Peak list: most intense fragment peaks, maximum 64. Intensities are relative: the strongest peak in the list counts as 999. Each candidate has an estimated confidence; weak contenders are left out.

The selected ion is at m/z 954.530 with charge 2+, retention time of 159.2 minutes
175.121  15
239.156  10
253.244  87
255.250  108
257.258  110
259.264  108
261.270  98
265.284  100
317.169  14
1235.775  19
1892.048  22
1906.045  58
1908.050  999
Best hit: [TMTpro]-WSLSQAVTGLIDTGR (60%)
Neutral mass: 1907.045 Da
Fragment matches:
175.121  15 y1
239.156  10 ?
253.244  87 ?
255.250  108 ?
257.258  110 ?
259.264  108 ?
261.270  98 ?
265.284  100 ?
317.169  14 ?
1235.775  19 ?
1892.048  22 ?
1906.045  58 ?
1908.050  999 p

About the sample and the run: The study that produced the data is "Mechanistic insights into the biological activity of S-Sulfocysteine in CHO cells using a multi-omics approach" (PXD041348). Organism(s): Cricetulus griseus. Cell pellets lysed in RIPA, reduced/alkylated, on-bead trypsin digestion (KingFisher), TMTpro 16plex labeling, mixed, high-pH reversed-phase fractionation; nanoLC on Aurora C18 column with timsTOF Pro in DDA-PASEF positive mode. Recorded for this sample: run type: fraction series; strain: CHO-K1 GS; material: cells; extract: tryptic peptides, high pH reversed-phase fraction; fraction: fraction 4. Proteins were digested with trypsin. The experiment used timsTOF Pro as its mass spectrometer.